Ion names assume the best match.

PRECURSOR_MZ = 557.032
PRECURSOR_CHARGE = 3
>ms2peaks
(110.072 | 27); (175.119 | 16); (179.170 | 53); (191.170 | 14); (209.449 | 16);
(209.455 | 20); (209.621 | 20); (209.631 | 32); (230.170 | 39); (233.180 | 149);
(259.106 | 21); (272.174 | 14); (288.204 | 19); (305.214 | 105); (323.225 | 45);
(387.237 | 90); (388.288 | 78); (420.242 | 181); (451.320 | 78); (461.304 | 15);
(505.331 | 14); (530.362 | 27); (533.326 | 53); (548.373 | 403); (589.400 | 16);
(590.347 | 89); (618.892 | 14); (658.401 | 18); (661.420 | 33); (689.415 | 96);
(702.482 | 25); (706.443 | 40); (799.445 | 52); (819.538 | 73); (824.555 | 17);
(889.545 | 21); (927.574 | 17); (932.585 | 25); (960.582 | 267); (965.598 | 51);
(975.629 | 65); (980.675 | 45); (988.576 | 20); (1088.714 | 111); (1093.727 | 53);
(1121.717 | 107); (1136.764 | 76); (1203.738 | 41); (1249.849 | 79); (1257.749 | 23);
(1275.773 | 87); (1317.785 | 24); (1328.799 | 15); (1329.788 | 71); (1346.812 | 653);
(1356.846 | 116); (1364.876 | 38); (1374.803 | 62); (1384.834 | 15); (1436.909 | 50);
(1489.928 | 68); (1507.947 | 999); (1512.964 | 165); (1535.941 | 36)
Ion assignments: 305.214 cleaved tag, 420.242 b1, 451.320 y1, 505.331 a2, 530.362 y2-H2O, 533.326 b2, 548.373 y2, 589.400 int(GVK[TMTpro]), 590.347 b3, 661.420 a4, 689.415 b4, 702.482 int(IGVK[TMTpro]), 980.675 y3, 1093.727 a5, 1121.717 b5, 1136.764 y5, 1249.849 y6
Peptide call: [TMTpro]-DIGVK[TMTpro]PK[TMTpro] - confident
Modified residues: a TMTpro tag on the N-terminus, a TMTpro tag on K5 and a TMTpro tag on K7; Formula: C58[13C]21H136N12[15N]6O19; Theoretical neutral mass: 1668.0756 Da; Intensity explained: 27%; Cleavages seen: 6 of 6; Taxon: Python bivittatus; Precursor neutral mass: 1668.074 Da; Residues whose order the peaks leave open: none

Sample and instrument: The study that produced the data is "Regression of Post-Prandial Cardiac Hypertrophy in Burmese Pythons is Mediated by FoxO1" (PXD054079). Taxonomy: Python bivittatus. The peptides come from proteins digested with trypsin. The instrument in this experiment was Q Exactive HF-X. These are deconvoluted peaks, so an ion of higher charge, the precursor included, can appear at its 1+ m/z.